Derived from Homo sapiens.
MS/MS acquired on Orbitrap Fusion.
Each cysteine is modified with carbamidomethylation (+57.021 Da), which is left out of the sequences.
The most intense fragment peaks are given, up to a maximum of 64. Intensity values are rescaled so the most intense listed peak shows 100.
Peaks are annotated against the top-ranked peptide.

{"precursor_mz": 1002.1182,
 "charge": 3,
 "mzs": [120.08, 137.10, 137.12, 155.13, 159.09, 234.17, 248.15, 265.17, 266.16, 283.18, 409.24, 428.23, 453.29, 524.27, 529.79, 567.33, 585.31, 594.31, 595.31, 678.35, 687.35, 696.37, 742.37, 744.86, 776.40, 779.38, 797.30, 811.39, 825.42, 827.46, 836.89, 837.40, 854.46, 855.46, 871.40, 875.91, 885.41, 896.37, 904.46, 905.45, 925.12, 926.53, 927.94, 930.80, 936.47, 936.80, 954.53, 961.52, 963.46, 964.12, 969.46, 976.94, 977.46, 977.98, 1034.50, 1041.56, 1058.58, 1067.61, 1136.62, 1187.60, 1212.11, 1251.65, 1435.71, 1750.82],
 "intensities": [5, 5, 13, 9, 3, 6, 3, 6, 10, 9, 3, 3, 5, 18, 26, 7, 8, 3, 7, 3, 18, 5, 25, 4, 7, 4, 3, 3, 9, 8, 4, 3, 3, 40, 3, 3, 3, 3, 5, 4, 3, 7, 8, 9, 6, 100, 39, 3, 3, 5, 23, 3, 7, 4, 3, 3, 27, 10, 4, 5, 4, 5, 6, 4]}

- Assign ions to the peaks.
  y1 +K[Label:13C(6)15N(2)] at 155.13 | y2 +Q at 283.18 | y4 +GL at 453.29 | y5 +N at 567.33 | y6 +E at 696.37 | y7 +E at 825.42 | y8 +K[Label:13C(6)15N(2)] at 961.52 | y9 +P at 1058.58 | y9++ at 529.79 | y10++ +E at 594.31 | y12++ +GE at 687.35 | y13++ +D at 744.86 | b3 +R[Label:13C(6)15N(4)]LE at 409.24 | b4 +D at 524.27 | b5 +A at 595.31 | b6 +F at 742.37 | b7 +I at 855.46 | b7++ at 428.23 | b8 +V at 954.53 | b9 +I at 1067.61 | y1-H2O at 137.12 | y2-H2O at 265.17 | y2-NH3 at 266.16 | y9-NH3 at 1041.56 | y10-H2O++ at 585.31 | y14-H3PO4++ at 779.38 | y15-H3PO4++ at 836.89 | b10-H3PO4 at 1136.62 | b11-H3PO4 at 1251.65 | a7 at 827.46 | a8 at 926.53 | prec-H3PO4+++ at 969.46 | PK[Label:13C(6)15N(2)] internal at 234.17 | F immonium at 120.08 | y15-H3PO4++ 13C at 837.40

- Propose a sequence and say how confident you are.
  R[Label:13C(6)15N(4)]LEDAFIVIS[Phospho]DS[Phospho]DGEEPK[Label:13C(6)15N(2)]EENGLQK[Label:13C(6)15N(2)] (confidence 99%)

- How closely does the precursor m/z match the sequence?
  The expected m/z is 1002.1193, making the error -1.1 ppm.